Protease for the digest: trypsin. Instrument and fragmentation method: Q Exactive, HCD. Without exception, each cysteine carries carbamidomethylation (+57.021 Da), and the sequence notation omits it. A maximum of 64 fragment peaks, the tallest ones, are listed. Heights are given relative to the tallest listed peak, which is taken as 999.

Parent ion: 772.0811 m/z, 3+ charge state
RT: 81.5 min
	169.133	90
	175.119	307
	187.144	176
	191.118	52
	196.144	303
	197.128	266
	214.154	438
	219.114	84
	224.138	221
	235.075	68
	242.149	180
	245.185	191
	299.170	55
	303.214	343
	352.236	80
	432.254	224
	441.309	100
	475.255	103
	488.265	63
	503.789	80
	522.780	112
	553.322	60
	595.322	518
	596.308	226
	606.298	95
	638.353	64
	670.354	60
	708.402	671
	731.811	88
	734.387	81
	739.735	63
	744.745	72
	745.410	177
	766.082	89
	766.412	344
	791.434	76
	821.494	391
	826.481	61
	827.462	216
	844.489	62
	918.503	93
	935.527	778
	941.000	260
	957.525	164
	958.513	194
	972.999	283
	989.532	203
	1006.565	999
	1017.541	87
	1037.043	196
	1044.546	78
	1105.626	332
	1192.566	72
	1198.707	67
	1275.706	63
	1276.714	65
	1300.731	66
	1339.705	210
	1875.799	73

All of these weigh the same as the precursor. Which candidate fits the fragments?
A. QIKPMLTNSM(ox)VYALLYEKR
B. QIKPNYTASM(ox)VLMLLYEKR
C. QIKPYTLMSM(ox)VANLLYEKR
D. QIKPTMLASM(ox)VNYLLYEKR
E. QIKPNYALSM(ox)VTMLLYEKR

Answer: C (QIKPYTLMSM(ox)VANLLYEKR).

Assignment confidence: 99%
Fragment matches:
mz,ion
175.119,y1 +R
303.214,y2 +K
432.254,y3 +E
595.322,y4 +Y
708.402,y5 +L
821.494,y6 +L
935.527,y7 +N
1006.565,y8 +A
503.789,y8^2
1105.626,y9 +V
553.322,y9^2
1339.705,y11 +SM(ox)
670.354,y11^2
972.999,y16^2
1037.043,y17^2 +K
242.149,b2 +QI
844.489,b7
488.265,b8^2 +M
918.503,y7-17
989.532,y8-17
1275.706,y11-64
638.353,y11-64^2
941.000,y16-64^2
224.138,b2-18
352.236,b3-18
826.481,b7-18
827.462,b7-17
957.525,b8-18
958.513,b8-17
1044.546,b9-18
522.780,b9-18^2
1192.566,b10-17
214.154,a2
766.082,precursor-18^3
766.412,precursor-17^3
235.075,internal SM(ox)
299.170,internal ANL
475.255,internal PYTL
606.298,internal PYTLM
1276.714,y11-64 iso1